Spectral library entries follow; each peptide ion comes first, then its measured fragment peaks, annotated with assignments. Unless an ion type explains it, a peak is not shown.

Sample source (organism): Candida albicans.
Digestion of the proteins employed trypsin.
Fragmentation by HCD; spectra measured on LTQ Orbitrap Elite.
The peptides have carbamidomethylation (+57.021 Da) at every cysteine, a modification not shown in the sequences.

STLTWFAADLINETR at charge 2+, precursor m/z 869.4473
120.082;61% (imm(F))
159.092;35% (imm(W))
171.077;14% (b2-H2O)
175.120;32% (y1)
187.145;11% (int TL-CO)
189.088;26% (b2)
197.129;14% (int TL-H2O)
215.140;27% (int TL)
260.141;16% (int TW-CO)
276.168;25% (y2)
284.162;36% (b3-H2O)
288.139;19% (int TW)
385.211;28% (b4-H2O)
403.221;21% (b4)
519.255;20% (y4)
571.291;16% (b5-H2O)
632.339;14% (y5)
745.426;45% (y6)
860.454;30% (y7)
931.490;51% (y8)
1002.528;86% (y9)
1149.597;100% (y10)
1335.677;45% (y11)
1436.719;19% (y12)
Probability: 99%

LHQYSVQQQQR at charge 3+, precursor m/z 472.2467
101.072;63% (imm(Q))
110.072;42% (imm(H))
136.076;48% (imm(Y))
175.120;64% (y1)
223.156;14% (a2)
251.151;96% (b2)
286.152;18% (y2-NH3)
303.179;34% (y2)
379.211;59% (b3)
414.211;19% (y3-NH3)
431.239;50% (y3)
542.274;48% (b4)
559.298;100% (y4)
611.298;50% (b5-H2O)
629.307;35% (b5)
670.331;69% (y5-NH3)
687.358;59% (y5)
710.364;18% (b6-H2O)
Probability: 99%